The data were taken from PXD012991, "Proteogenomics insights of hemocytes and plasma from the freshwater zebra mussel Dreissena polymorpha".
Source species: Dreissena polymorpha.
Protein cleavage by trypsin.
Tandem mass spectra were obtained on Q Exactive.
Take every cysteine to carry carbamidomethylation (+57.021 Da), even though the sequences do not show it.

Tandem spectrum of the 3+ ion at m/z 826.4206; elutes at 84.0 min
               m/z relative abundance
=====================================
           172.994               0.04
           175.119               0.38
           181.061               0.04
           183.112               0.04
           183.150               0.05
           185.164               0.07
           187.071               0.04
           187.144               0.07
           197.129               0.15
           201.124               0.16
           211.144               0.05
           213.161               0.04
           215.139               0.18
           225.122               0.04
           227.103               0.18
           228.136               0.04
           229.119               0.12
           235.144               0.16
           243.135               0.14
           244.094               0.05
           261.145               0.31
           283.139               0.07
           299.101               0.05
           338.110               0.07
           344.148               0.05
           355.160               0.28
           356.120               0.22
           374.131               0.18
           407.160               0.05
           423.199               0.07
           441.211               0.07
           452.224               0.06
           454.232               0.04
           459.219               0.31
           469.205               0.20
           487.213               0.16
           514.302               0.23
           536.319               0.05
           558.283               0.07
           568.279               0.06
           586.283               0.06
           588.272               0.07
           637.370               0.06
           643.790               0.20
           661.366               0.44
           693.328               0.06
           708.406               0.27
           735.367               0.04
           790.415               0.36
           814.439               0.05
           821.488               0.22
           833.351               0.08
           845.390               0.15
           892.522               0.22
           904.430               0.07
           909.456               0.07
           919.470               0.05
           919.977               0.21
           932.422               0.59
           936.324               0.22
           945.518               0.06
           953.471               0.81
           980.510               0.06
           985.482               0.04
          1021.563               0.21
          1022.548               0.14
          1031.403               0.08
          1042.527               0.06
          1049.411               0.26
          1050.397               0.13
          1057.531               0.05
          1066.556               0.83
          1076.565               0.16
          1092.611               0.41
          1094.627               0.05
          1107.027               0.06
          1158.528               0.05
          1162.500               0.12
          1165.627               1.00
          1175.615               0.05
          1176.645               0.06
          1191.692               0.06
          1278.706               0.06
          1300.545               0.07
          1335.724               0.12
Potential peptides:
1) SGHAVHEDVPEQVAEALATFLTR: near certain
PTMs: none
Monoisotopic mass: 2476.2347 Da
Mass error: +2.1 ppm
Share of listed intensity explained: 26%
Bonds covered: 13 of 22
Protein: Protein phosphatase methylesterase 1 (DPMN_116864, A0A9D4KPQ3)
Peak identities: 932.422 is b9 | 1092.611 is y10 | 175.119 is y1 | 355.160 is internal PEQ | 708.406 is y6 | 821.488 is y7 | 892.522 is y8 | 1021.563 is y9 | 643.790 is b12^2 | 833.351 is b8 | 904.430 is a9 | 1191.692 is y11 | 637.370 is y5 | 452.224 is b5 | 693.328 is b13^2 | 1158.528 is b11 | 344.148 is internal EDV | 536.319 is y4 | 814.439 is y15-NH3^2 | 454.232 is internal VPEQ